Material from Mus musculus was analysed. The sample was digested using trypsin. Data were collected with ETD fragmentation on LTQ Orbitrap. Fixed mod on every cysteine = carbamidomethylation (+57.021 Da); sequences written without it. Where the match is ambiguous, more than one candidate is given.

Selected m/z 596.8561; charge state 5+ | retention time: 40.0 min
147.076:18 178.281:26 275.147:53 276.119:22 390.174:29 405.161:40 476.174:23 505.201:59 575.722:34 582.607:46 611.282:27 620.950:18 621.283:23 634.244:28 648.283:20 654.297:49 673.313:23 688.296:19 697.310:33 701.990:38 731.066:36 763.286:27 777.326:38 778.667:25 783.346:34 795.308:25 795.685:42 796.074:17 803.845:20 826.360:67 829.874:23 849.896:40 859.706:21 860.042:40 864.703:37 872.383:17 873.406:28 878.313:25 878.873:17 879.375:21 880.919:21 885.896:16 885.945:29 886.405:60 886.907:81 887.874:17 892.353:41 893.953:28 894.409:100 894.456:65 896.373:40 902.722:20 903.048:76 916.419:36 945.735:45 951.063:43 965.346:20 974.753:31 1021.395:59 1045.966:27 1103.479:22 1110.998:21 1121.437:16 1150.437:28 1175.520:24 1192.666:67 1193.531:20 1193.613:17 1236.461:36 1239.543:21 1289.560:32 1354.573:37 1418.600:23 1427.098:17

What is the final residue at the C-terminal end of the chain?
Lysine (K)

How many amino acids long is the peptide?
26 residues long.

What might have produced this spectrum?
EEEDKEDEEKPKIEDVGSDEEDDSGK
Reliability: near certain

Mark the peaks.
c1+ 147.076; z3+ 275.147; c2+ 276.119; z4+ 390.174; c3+ 405.161; z5+ 505.201; c9++ 575.722; c14+++ 582.607; z17+++ 611.282; c15+++ 620.950; c15+++ isotope 621.283; z6+ 634.244; c5+ 648.283; z18+++ 654.297; c11++ 688.296; z19+++ 697.310; c18+++ 701.990; z7+ 763.286; c6+ 777.326; z21+++ 778.667; c20+++ 783.346; z15++ 803.845; c21+++ 826.360; z23+++ 859.706; z23+++ isotope 860.042; c22+++ 864.703; c14++ 873.406; z8+ 878.313; c7+ 892.353; z24+++ 902.722; c23+++ 903.048; z17++ 916.419; z25+++ 945.735; c25+++ 951.063; z9+ 965.346; c8+ 1021.395; z11+ 1121.437; c9+ 1150.437; z12+ 1236.461

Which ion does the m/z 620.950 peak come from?
Peak at m/z 620.950, assigned c15+++: the first 15 residues (EEEDKEDEEKPKIED), charge 3+.

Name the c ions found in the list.
c1, c2, c3, c5, c6, c7, c8, c9, c11, c14, c15, c18, c20, c21, c22, c23 and c25.